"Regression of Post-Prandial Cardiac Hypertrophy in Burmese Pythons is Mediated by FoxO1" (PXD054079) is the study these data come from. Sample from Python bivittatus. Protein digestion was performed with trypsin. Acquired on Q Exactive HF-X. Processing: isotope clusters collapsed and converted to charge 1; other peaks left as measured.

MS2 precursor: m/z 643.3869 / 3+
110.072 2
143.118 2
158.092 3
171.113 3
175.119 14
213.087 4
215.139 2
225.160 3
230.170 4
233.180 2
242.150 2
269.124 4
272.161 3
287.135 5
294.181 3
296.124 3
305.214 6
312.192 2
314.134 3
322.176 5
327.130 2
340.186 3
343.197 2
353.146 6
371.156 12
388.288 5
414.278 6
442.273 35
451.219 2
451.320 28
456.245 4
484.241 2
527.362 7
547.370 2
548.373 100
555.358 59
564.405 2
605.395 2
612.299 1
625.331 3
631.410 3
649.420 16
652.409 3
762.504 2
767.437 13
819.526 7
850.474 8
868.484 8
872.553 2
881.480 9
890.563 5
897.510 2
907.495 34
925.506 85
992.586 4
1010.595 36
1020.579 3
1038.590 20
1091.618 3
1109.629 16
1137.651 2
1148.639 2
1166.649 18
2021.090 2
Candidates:
- (tmtpro)-HLPDTGIAGLTPK(tmtpro) [99%]
Modifications: a TMTpro tag on the N-terminus and a TMTpro tag on K13 | Molecular formula: C75[13C]14H148N18[15N]4O24 | Calculated mass: 1927.1388 Da | Precursor error: +0.0 ppm | Intensity explained: 86% | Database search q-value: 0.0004 | From protein: non-specific serine/threonine protein kinase (ALPK3, A0A9F2MY22) | Species: Python bivittatus | Observed mass: 1927.139 Da | Order not shown by the fragments: none
Identified fragments:
548.373 → y2
925.506 → b6
555.358 → b2
1010.595 → a7
442.273 → b1
907.495 → b6-H2O
451.320 → y1
1038.590 → b7
1166.649 → b9
649.420 → y3
1109.629 → b8
767.437 → b4
371.156 → internal PDTG
850.474 → b5-H2O
868.484 → b5
819.526 → y5
527.362 → a2
305.214 → whole tag
414.278 → a1
890.563 → y6
213.087 → internal PD
1020.579 → b7-H2O
272.161 → internal TGI
294.181 → internal LTP-H2O
171.113 → internal GI
652.409 → b3
314.134 → internal PDT
296.124 → internal PDT-H2O
1091.618 → b8-H2O
631.410 → y3-H2O
242.150 → internal GIA
312.192 → internal LTP
484.241 → internal PDTGI
215.139 → internal LT
143.118 → internal GI-CO
872.553 → y6-H2O
762.504 → y4
1148.639 → b9-H2O
343.197 → internal TGIA
110.072 → immonium H
897.510 → a6